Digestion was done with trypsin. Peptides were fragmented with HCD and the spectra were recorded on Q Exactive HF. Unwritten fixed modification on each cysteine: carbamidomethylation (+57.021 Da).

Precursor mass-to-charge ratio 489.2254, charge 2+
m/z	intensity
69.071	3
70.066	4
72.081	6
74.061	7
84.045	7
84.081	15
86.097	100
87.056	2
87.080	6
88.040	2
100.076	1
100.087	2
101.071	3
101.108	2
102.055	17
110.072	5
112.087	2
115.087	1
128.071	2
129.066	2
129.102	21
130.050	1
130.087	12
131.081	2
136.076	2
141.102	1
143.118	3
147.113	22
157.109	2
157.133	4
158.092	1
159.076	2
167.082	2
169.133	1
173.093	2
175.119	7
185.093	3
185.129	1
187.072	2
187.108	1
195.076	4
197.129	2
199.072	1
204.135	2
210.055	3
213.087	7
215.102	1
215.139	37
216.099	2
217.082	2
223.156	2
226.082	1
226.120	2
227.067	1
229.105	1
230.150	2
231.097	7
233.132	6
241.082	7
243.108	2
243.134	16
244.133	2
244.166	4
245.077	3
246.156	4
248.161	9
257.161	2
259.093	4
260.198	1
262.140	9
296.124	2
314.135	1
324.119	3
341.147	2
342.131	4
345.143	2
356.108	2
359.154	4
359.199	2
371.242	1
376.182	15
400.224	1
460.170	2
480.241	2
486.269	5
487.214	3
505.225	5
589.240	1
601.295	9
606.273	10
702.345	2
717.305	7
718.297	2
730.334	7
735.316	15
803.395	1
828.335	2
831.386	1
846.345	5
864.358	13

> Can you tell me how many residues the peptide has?
Length: 8 residues.

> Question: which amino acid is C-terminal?
K (lysine).

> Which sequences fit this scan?
IEETENDK
Confidence in the match: very high, 99%

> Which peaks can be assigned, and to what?
86.097 is immonium L/I, 215.139 is a2, 147.113 is y1, 129.102 is y1-H2O, 102.055 is immonium E, 243.134 is b2, 84.081 is immonium K-NH3, 735.316 is y6, 376.182 is y3, 864.358 is y7, 130.087 is y1-NH3, 606.273 is y5, 262.140 is y2, 717.305 is y6-H2O, 74.061 is immonium T, 213.087 is int. ET-H2O, 241.082 is int. EE-H2O, 84.045 is immonium E-H2O, 231.097 is int. ET, 846.345 is y7-H2O, 505.225 is y4, 359.154 is y3-NH3, 259.093 is int. EE, 487.214 is y4-H2O, 87.056 is immonium N, 460.170 is int. TEND, 88.040 is immonium D, 345.143 is int. TEN, 101.108 is immonium K

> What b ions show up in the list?
b2.

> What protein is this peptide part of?
CAAX prenyl protease 1 homolog (fce-1, Q9XVE5, Caenorhabditis elegans), residues 279 to 286.

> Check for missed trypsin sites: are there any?
No.

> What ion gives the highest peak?
The m/z 86.097 peak is immonium L/I, meaning the immonium ion of leucine or isoleucine.